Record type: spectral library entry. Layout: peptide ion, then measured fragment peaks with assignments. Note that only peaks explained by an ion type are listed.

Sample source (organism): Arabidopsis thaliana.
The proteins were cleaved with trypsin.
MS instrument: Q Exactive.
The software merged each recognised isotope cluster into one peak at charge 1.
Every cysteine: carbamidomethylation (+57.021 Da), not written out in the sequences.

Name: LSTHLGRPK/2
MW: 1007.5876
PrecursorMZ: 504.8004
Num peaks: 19
70.0658 36 imm(P)
74.0609 10 imm(T)
84.0814 27 imm(K-NH3)
86.0970 100 imm(L/I)
110.0715 41 imm(H)
129.1024 34 y1-H2O
130.0865 11 y1-NH3
173.1288 23 a2
201.1230 12 b2
239.1149 13 int. TH
244.1664 12 y2
395.7390 13 y7-H2O(2+)
439.2340 15 b4
457.2877 68 y4
495.7929 10 prec-H2O(2+)
570.3724 66 y5
707.4301 76 y6
808.4787 56 y7
895.5108 49 y8
Posterior probability: 99%